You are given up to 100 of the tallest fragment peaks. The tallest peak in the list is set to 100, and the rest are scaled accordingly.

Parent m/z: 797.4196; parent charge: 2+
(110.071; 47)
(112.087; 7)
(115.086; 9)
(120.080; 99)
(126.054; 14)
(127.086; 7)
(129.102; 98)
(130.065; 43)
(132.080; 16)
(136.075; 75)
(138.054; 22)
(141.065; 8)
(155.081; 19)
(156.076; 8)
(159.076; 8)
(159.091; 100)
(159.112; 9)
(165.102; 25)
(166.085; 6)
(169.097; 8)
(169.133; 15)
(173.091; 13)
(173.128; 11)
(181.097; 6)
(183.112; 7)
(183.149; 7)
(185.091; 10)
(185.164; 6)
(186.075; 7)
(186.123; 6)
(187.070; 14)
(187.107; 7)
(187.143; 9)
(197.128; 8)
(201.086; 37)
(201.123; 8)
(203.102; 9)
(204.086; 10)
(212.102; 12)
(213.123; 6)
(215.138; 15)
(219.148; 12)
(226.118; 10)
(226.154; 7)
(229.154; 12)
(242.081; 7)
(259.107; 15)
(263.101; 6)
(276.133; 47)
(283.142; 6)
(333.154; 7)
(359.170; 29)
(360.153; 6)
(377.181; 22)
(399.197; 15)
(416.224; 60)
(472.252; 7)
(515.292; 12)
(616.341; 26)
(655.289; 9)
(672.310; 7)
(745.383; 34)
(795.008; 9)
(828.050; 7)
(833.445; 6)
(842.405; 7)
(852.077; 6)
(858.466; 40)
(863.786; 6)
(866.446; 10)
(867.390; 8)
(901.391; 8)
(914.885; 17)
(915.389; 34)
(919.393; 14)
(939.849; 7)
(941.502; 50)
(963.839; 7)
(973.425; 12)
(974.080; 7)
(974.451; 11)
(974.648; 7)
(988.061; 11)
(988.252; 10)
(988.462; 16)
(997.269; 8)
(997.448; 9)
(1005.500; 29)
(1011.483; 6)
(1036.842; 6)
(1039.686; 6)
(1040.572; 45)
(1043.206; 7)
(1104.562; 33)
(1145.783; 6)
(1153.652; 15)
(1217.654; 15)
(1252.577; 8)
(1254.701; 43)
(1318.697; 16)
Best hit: FQTLVM(ox)LETVPRSG
Certainty: 0.99
Chemical formula: C70H116N18O22S
Precursor error: +0.9 ppm
Residues whose order the peaks leave open: F1-Q2, P11-G14
Assigned peaks:
y4+: 416.224
y5+ +V: 515.292
y6+ +T: 616.341
y7+ +E: 745.383
y8+ +L: 858.466
y9+ +M(ox): 1005.500
y10+ +V: 1104.562
y11+ +L: 1217.654
y12+ +T: 1318.697
b2+ +FQ: 276.133
b3+ +T: 377.181
y4-NH3+: 399.197
y9-CH4SO+: 941.502
y10-CH4SO+: 1040.572
y11-CH4SO+: 1153.652
y12-CH4SO+: 1254.701
b2-NH3+: 259.107
b3-H2O+: 359.170
b3-NH3+: 360.153
b4-H2O+: 472.252
imm R-NH3: 112.087
imm F: 120.080

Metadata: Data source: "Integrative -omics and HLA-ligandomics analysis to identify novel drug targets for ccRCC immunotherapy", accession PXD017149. Species of origin: Homo sapiens. No enzymatic digestion preceded the measurement of these peptides. The instrument was LTQ Orbitrap, and the fragmentation method was HCD.